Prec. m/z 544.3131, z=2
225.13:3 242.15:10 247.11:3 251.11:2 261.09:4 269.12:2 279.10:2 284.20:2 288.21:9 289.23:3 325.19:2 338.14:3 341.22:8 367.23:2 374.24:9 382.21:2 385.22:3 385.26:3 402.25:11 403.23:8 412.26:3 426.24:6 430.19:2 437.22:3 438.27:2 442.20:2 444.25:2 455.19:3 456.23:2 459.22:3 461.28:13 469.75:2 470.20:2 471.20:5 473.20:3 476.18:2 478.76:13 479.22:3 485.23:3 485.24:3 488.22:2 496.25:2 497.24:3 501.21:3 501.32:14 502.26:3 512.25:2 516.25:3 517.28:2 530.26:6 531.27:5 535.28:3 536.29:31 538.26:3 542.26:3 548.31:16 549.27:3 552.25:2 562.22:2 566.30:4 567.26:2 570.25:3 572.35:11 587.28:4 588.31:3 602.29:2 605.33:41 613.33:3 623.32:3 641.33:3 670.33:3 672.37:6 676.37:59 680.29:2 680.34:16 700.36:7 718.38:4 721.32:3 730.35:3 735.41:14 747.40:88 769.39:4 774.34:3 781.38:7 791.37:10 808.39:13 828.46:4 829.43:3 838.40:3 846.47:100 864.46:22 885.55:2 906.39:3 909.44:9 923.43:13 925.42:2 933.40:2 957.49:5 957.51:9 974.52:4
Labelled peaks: [(374.24, "y3"), (461.28, "y4"), (548.31, "y5"), (605.33, "y6"), (676.37, "y7"), (747.40, "y8"), (846.47, "y9"), (974.52, "y10"), (242.15, "b2"), (341.22, "b3"), (412.26, "b4"), (444.25, "y4-NH3"), (531.27, "y5-NH3"), (588.31, "y6-NH3"), (828.46, "y9-H2O"), (829.43, "y9-NH3"), (957.51, "y10-NH3"), (478.76, "y10-H2O²⁺"), (225.13, "b2-NH3")]
Best candidate: IQVAAGSSNLK [confident, 99%]
Mods: none; Calculated monoisotopic mass: 1086.6033 Da; Share of listed intensity explained: 50%; Cleavages seen: 8 of 10; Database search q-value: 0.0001; Protein match: Aldehyde dehydrogenase, mitochondrial (ALDH2, P05091); Observed mass: 1086.612 Da; Peptide ends: one end was not made by the enzyme

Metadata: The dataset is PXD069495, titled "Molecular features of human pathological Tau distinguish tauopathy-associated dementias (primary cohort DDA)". Biological source: Homo sapiens. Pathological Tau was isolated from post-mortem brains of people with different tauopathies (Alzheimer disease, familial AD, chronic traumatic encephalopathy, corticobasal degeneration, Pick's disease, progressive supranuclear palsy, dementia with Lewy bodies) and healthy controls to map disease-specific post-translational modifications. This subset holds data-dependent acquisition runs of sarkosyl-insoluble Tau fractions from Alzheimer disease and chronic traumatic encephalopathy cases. Sample details: material: cerebral cortex; clinical group: Alzheimer disease; extract: sarkosyl-insoluble fraction. Protease for the digest: trypsin. Tandem mass spectra were obtained on timsTOF Pro.